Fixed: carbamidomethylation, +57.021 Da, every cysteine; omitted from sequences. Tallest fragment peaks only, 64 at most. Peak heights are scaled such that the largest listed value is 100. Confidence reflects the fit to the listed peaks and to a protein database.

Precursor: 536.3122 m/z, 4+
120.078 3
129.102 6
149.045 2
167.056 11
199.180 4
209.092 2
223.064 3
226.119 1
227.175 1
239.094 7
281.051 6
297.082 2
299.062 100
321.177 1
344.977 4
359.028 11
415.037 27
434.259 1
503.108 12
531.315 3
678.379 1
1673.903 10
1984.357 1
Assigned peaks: 1673.90 y15+, 129.10 y1-H2O+, 199.18 a2+, 531.32 y5+, 120.08 immonium F, 321.18 y3+, 434.26 y4+, 227.18 b2+, 678.38 y6+
Sequence: LLNKPSLDLLKNDFPLSSK (probable, 90%)
Chemical formula: C98H164N24O29
Monoisotopic mass: 2141.2096 Da
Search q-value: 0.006
Source protein: Voltage-dependent anion-selective channel protein, putative (PF3D7_1432100, Q8ILE3)
Protein positions: 6-24
Taxon: Plasmodium falciparum
Observed mass: 2141.220 Da
Order not shown by the fragments: N3-K4, P5-D13, S17-K19

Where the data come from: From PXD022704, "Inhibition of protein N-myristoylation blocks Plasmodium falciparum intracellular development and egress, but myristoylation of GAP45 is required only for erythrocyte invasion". The sample analysed here came from Plasmodium falciparum 3D7. The study tests how inhibiting N-myristoyltransferase with IMP-1002 during schizogony affects protein myristoylation in synchronized blood-stage Plasmodium falciparum. Parasites were metabolically labelled with the myristic acid analogue YnMyr for 11 hours (34 to 45 hours post-invasion) in the presence of IMP-1002 or DMSO. Labelled proteins were click-tagged, enriched on neutravidin and quantified label-free, with 3 biological replicates each injected 3 times. The peptides result from digestion with trypsin. MS instrument: Q Exactive.